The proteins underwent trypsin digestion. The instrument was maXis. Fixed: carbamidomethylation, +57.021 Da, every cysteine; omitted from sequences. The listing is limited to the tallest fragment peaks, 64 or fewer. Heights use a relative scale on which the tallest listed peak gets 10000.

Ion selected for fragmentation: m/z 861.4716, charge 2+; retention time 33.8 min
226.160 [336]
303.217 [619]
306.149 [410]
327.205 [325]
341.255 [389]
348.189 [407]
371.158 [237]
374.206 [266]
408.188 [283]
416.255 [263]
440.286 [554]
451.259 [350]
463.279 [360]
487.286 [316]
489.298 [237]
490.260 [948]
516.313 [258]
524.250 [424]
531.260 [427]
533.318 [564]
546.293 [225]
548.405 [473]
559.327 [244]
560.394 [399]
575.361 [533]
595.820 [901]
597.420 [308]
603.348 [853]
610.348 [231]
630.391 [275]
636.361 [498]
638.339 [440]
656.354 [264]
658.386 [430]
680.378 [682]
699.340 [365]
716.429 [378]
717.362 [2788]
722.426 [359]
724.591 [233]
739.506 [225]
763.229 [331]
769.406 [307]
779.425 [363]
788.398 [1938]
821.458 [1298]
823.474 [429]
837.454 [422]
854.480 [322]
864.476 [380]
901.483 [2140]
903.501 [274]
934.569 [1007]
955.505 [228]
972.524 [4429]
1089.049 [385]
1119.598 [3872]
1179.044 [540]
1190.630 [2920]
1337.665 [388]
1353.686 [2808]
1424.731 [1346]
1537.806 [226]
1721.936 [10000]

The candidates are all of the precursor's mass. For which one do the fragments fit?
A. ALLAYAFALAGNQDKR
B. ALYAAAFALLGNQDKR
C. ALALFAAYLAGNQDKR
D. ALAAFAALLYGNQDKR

A, which is ALLAYAFALAGNQDKR.

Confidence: 99%
Fragment matches: y2 = 303.217, internal-LAY = 348.189, y4 = 546.293, y11 2+ = 595.820, b6 = 603.348, y6-H2O = 699.340, y6 = 717.362, y14 2+ = 769.406, y7 = 788.398, b8 = 821.458, y8 = 901.483, y9-NH3 = 955.505, y9 = 972.524, y10 = 1119.598, y11 = 1190.630, y12 = 1353.686, y13 = 1424.731, y14 = 1537.806, precursor = 1721.936